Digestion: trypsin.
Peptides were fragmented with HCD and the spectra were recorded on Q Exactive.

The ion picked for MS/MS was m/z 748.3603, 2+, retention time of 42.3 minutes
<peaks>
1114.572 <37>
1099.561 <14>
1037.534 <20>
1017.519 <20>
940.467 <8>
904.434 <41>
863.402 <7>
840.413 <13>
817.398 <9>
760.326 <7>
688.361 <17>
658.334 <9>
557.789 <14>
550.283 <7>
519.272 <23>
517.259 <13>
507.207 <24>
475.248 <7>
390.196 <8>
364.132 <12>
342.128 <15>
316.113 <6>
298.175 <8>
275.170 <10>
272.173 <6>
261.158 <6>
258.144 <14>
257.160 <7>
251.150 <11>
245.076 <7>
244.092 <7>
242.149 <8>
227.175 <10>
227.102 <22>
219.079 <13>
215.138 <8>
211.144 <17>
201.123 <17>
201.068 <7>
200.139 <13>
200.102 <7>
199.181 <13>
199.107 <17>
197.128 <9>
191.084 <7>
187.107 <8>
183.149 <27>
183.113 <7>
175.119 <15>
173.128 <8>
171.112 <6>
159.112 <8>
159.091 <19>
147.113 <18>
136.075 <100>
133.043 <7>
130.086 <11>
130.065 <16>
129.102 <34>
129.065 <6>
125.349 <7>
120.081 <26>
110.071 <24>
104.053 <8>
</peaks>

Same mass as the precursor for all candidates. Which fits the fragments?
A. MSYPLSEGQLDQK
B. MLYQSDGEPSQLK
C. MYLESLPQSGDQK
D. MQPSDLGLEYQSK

Pick A, MSYPLSEGQLDQK. Ion types: b and y; matched: 10 for A, 1 for B, 3 for C and 1 for D.

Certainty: 99%
Fragment annotation: 104.053 immonium M, 129.102 y(1)-18, 130.086 y(1)-17, 136.075 immonium Y, 147.113 y(1), 191.084 a(2), 201.068 b(2)-18, 219.079 b(2), 257.160 y(2)-18, 258.144 y(2)-17, 275.170 y(2), 298.175 internal-PLS, 364.132 b(3)-18, 390.196 y(3), 557.789 y(10)(2+), 688.361 y(6), 817.398 y(7), 904.434 y(8), 1017.519 y(9), 1114.572 y(10)